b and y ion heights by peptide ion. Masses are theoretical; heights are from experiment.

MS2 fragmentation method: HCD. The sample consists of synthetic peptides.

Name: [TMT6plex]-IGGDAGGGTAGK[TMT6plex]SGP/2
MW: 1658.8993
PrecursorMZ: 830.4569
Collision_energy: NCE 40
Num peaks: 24
116.0706 20 y_1+
173.0921 30 y_2+
343.2543 270 b_1+
400.2757 140 b_2+
457.2972 100 b_3+
572.3242 999 b_4+
617.3820 50 y_4+
643.3613 60 b_5+
674.4034 140 y_5+
700.3827 40 b_6+
700.8986 130 b_12++
744.4146 40 b_13++
745.4406 90 y_6+
757.4042 40 b_7+
772.9253 60 b_14++
814.4257 50 b_8+
846.4882 40 y_7+
915.4733 60 b_9+
986.5104 40 b_10+
1017.5526 100 y_10+
1043.5319 40 b_11+
1088.5897 420 y_11+
1203.6167 40 y_12+
1317.6597 80 y_14+

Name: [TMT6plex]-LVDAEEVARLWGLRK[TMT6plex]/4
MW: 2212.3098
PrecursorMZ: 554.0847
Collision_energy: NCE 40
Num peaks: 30
343.2543 305 b_1+
351.7448 51 y_4++
376.2757 305 y_1+
410.2662 17 y_8+++
442.3227 237 b_2+
443.2890 237 y_9+++
444.7845 85 y_5++
486.3032 305 y_10+++
501.3265 152 y_6++
529.3174 17 y_11+++
552.9964 457 y_12+++
557.3496 999 b_3+
591.3387 51 y_13+++
613.3544 34 b_14+++
614.8956 34 y_8++
624.3615 152 y_14+++
628.3867 457 b_4+
663.3849 51 b_10++
664.4298 34 y_9++
702.4824 17 y_4+
728.9511 51 y_10++
756.4246 51 b_11++
757.4293 542 b_5+
784.9354 220 b_12++
793.4724 34 y_11++
828.9910 102 y_12++
841.4774 68 b_13++
886.4719 406 b_6+
936.0386 119 y_14++
1001.6458 17 y_6+

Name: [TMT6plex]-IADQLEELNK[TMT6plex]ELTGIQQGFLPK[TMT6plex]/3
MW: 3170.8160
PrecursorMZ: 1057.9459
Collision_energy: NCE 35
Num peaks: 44
343.2543 160 b_1+
376.2757 90 y_1+
414.2914 80 b_2+
473.3285 999 y_2+
529.3184 360 b_3+
586.4125 140 y_3+
657.3769 110 b_4+
733.4810 40 y_4+
770.4610 70 b_5+
790.5024 140 y_5+
806.9692 80 b_10++
871.4905 230 b_11++
899.5035 100 b_6+
918.5610 80 y_6+
928.0325 120 b_12++
959.0823 30 y_13++
978.5563 110 b_13++
1007.0671 210 b_14++
1016.1038 20 y_14++
1028.5461 120 b_7+
1046.6196 120 y_7+
1063.6091 140 b_15++
1072.6458 40 y_15++
1127.6384 130 b_16++
1137.1671 30 y_16++
1141.6302 60 b_8+
1159.7036 30 y_8+
1191.6677 70 b_17++
1201.6884 30 y_17++
1216.7251 90 y_9+
1220.1783 80 b_18++
1255.6731 40 b_9+
1258.2305 20 y_18++
1293.7126 110 b_19++
1317.7728 70 y_10+
1322.2598 60 y_19++
1350.2546 80 b_20++
1379.7732 20 y_20++
1415.2917 50 y_21++
1430.8568 40 y_11+
1559.8994 30 y_12+
1612.9310 20 b_10+
1741.9736 20 b_11+
1855.0577 20 b_12+

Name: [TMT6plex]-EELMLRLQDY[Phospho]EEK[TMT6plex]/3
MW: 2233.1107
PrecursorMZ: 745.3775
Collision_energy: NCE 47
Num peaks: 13
253.1628 320 y_2++
359.2128 470 b_1+
376.2757 809 y_1+
488.2554 979 b_2+
501.2862 150 b_6++
505.3183 310 y_2+
601.3395 999 b_3+
621.8575 90 b_8++
634.3609 130 y_3+
679.3710 350 b_9++
732.3799 829 b_4+
845.4640 220 b_5+
877.3906 80 y_4+

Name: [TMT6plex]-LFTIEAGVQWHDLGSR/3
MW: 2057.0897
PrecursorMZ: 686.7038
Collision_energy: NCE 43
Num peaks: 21
175.1190 330 y_1+
262.1510 40 y_2+
319.1725 170 y_3+
342.6748 220 y_6++
343.2543 549 b_1+
432.2565 999 y_4+
435.7145 20 y_7++
490.3227 410 b_2+
547.2834 400 y_5+
591.3704 819 b_3+
684.3423 360 y_6+
704.4544 380 b_4+
833.4970 430 b_5+
870.4217 200 y_7+
904.5341 160 b_6+
961.5556 380 b_7+
998.4802 60 y_8+
1060.6240 50 b_8+
1154.5702 50 y_10+
1188.6826 20 b_9+
1225.6073 30 y_11+

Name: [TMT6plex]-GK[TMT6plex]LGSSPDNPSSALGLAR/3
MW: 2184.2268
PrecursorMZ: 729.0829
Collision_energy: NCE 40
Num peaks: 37
175.1190 599 y_1+
246.1561 100 y_2+
287.1917 80 b_1+
322.7284 110 b_2++
359.2401 40 y_3+
379.2704 90 b_3++
407.7812 170 b_4++
416.2616 260 y_4+
436.2534 30 y_9++
451.2972 340 b_5++
494.8132 450 b_6++
529.3456 230 y_5+
543.3396 20 b_7++
600.3828 220 y_6+
600.8531 999 b_8++
657.8745 749 b_9++
687.4148 350 y_7+
706.4009 50 b_10++
749.9169 80 b_11++
774.4468 390 y_8+
793.4329 70 b_12++
828.9515 80 b_13++
871.4996 919 y_9+
885.4935 20 b_14++
901.5871 110 b_5+
914.0043 30 b_15++
985.5425 719 y_10+
988.6191 130 b_6+
1006.0649 90 b_17++
1100.5695 120 y_11+
1197.6222 250 y_12+
1200.6989 120 b_8+
1284.6543 70 y_13+
1314.7418 90 b_9+
1371.6863 40 y_14+
1428.7078 80 y_15+
1541.7919 40 y_16+

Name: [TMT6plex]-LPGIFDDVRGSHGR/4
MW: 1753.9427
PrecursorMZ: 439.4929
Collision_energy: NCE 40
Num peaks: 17
175.1190 150 y_1+
185.1033 20 y_3++
232.1404 70 y_2+
256.8123 10 y_7+++
335.1806 40 y_6++
343.2543 779 b_1+
369.1993 50 y_3+
384.7148 899 y_7++
440.3070 130 b_2+
442.2283 190 y_8++
456.2314 40 y_4+
497.3285 999 b_3+
499.7418 170 y_9++
513.2528 250 y_5+
573.2759 220 y_10++
610.4125 110 b_4+
658.3287 20 y_12++

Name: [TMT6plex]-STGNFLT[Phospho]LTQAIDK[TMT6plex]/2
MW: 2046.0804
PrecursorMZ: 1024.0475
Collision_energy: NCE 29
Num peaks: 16
317.2022 100 b_1+
376.2757 999 y_1+
418.2499 100 b_2+
475.2714 60 b_3+
491.3027 240 y_2+
589.3143 110 b_4+
604.3867 110 y_3+
675.4238 170 y_4+
736.3827 170 b_5+
803.4824 110 y_5+
849.4668 230 b_6+
904.5301 250 y_6+
1017.6142 370 y_7+
1198.6282 30 y_8+
1556.7922 40 b_12+
1671.8192 50 b_13+

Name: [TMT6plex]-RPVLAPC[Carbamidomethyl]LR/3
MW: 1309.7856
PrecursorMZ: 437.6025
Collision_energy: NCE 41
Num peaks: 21
175.1190 519 y_1+
193.6393 100 b_1++
242.1657 30 b_2++
273.1469 180 y_4++
288.2030 130 y_2+
291.6999 130 b_3++
348.2419 230 b_4++
383.7605 999 b_5++
386.2713 90 b_1+
432.2869 170 b_6++
448.2337 250 y_3+
483.3241 20 b_2+
512.3022 130 b_7++
545.2864 759 y_4+
582.3925 70 b_3+
616.3235 350 y_5+
695.4766 80 b_4+
729.4076 210 y_6+
766.5137 100 b_5+
828.4760 40 y_7+
925.5288 190 y_8+

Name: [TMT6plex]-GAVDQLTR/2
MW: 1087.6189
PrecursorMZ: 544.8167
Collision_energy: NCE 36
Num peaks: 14
175.1190 400 y_1+
276.1666 40 y_2+
287.1917 60 b_1+
358.2288 120 b_2+
389.2507 30 y_3+
457.2972 170 b_3+
517.3093 919 y_4+
572.3242 999 b_4+
632.3362 60 y_5+
700.3827 509 b_5+
731.4046 50 y_6+
802.4418 50 y_7+
813.4668 200 b_6+
914.5145 130 b_7+

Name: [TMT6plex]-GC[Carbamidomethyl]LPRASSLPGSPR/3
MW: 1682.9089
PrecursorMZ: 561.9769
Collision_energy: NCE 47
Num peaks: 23
175.1190 500 y_1+
257.1426 90 y_5++
272.1717 310 y_2+
287.1917 170 b_1+
359.2037 50 y_3+
407.2338 70 b_5++
416.2252 200 y_4+
442.7523 20 b_6++
447.2223 999 b_2+
486.2683 80 b_7++
513.2780 719 y_5+
514.2858 150 y_10++
529.7844 300 b_8++
560.3064 809 b_3+
562.8122 60 y_11++
586.3264 140 b_9++
626.3621 90 y_6+
634.8528 60 b_10++
657.3591 40 b_4+
663.3635 100 b_11++
713.3940 110 y_7+
800.4261 150 y_8+
871.4632 200 y_9+

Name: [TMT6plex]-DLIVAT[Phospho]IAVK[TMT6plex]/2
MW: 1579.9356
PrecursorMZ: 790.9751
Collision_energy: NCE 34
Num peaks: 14
345.1971 749 b_1+
376.2757 889 y_1+
458.2812 779 b_2+
475.3441 360 y_2+
546.3813 559 y_3+
571.3653 999 b_3+
659.4653 400 y_4+
670.4337 709 b_4+
741.4708 789 b_5+
1010.5848 60 y_7+
1106.6060 50 b_8+
1123.6689 80 y_8+
1205.6744 50 b_9+
1236.7531 70 y_9+

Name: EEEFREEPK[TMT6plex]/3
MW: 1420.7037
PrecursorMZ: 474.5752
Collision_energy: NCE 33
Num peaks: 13
237.1679 420 y_2++
259.0925 40 b_2+
376.2757 350 y_1+
444.2610 220 y_5++
473.3285 999 y_2+
517.7952 430 y_6++
582.3165 609 y_7++
602.3711 20 y_3+
646.8378 130 y_8++
691.3046 40 b_5+
731.4137 20 y_4+
820.3472 10 b_6+
949.3898 10 b_7+

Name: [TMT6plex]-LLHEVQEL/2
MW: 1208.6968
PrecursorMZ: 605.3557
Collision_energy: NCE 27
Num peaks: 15
132.1019 60 y_1+
261.1445 30 y_2+
343.2543 20 b_1+
361.7236 300 b_4++
389.2031 110 y_3+
411.2578 300 b_5++
456.3383 60 b_2+
475.2870 809 b_6++
488.2715 20 y_4+
539.8083 999 b_7++
593.3973 110 b_3+
722.4398 190 b_4+
754.3730 10 y_6+
821.5082 270 b_5+
949.5668 50 b_6+